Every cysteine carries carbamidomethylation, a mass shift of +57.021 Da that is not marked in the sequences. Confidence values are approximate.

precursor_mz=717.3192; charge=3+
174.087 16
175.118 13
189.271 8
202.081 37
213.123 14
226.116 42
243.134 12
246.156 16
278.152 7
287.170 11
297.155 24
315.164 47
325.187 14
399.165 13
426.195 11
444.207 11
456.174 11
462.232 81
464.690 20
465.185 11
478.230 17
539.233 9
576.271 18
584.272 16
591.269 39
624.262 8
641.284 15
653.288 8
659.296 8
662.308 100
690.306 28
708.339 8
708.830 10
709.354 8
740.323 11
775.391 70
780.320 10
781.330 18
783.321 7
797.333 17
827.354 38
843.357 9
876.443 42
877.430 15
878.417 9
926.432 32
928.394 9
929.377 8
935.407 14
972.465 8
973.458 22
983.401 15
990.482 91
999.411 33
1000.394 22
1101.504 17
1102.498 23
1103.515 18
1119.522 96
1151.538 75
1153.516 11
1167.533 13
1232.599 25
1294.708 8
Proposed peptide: HNGMVNQM(+15.99)APQVSYDPSMK
How sure: 70%
Also possible: HNGM(+15.99)VNQMAPQVSYDPSMK, probability 30%
Annotated peaks (first sequence): {"278.152": "y(2)", "462.232": "y(4)", "740.323": "y(6)", "827.354": "y(7)", "926.432": "y(8)", "1151.538": "y(10)", "576.271": "y(10)²⁺", "539.233": "b(5)", "653.288": "b(6)", "781.330": "b(7)", "928.394": "b(8)", "464.690": "b(8)²⁺", "999.411": "b(9)", "662.308": "b(12)²⁺", "456.174": "b(8)-NH3²⁺", "935.407": "b(9)-CH4SO", "297.155": "internal APQ", "325.187": "internal PQV", "478.230": "internal QVSY", "690.306": "internal PQVSYD"}
Likely co-fragmented peptide: NSLENTLAESEAR [z=2] - y(1) 175.118, b(2) 202.081, y(2) 246.156, b(3) 315.164, b(4) 444.207, y(5) 591.269, b(6) 659.296, y(7) 775.391, y(8) 876.443, b(9) 972.465, y(9) 990.482, y(10) 1119.522, y(11) 1232.599

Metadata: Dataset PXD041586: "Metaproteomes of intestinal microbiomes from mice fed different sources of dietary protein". Study of how the source of dietary protein changes gut microbiota composition and function in mice, using metaproteomics of fecal samples. Conventional and germ-free C57BL/6J mice were fed a series of defined diets (soy, casein, brown rice, yeast, pea, egg white protein at 20% or 40%) for one week each, with feces collected at the end of each week. Fecal pellets bead-beaten in SDT buffer, FASP with trypsin digestion; 600 ng peptides on 75 cm C18 EASY-Spray column, 140-min gradient, Q Exactive HF data-dependent acquisition; spectral counting. Conditions of this sample: strain: C57BL/6J; material: feces; treatment: 20% casein protein diet. The digesting enzyme was trypsin. The instrument in this experiment was Q Exactive HF; ions were fragmented by HCD.